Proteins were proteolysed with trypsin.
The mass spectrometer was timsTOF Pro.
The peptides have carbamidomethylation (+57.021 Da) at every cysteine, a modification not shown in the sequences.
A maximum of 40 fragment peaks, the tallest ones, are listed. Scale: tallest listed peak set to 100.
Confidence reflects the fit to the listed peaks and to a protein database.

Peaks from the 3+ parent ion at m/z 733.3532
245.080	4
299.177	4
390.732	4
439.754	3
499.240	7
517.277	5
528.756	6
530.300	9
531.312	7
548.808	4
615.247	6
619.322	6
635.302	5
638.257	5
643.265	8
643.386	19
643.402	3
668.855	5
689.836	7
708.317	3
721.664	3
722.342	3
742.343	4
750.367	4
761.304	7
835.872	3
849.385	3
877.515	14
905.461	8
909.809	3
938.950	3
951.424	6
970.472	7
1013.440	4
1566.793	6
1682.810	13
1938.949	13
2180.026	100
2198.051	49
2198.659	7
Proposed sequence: QMEKDETVGESSPHIANIGR
Match probability: 99%
Mass error: -2.5 ppm
Matched intensity: 41%
Bonds covered: 10 of 19
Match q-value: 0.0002
Observed mass: 2197.038 Da
Order taken from the database: Q1-M2, K4-D5, G9-S12, A16-R20
Peaks accounted for:
245.080	4 n/a
299.177	4 n/a
390.732	4 y(7)++
439.754	3 n/a
499.240	7 b(4)-H2O
517.277	5 y(10)-H2O++
528.756	6 n/a
530.300	9 y(5)
531.312	7 n/a
548.808	4 n/a
615.247	6 b(5)-NH3
619.322	6 y(12)++
635.302	5 n/a
638.257	5 n/a
643.265	8 n/a
643.386	19 y(6)
643.402	3 n/a
668.855	5 y(13)++
689.836	7 n/a
708.317	3 n/a
721.664	3 n/a
722.342	3 n/a
742.343	4 n/a
750.367	4 n/a
761.304	7 b(6)
835.872	3 n/a
849.385	3 n/a
877.515	14 y(8)
905.461	8 y(17)++
909.809	3 n/a
938.950	3 n/a
951.424	6 n/a
970.472	7 n/a
1013.440	4 n/a
1566.793	6 y(15)
1682.810	13 n/a
1938.949	13 y(18)
2180.026	100 n/a
2198.051	49 parent
2198.659	7 n/a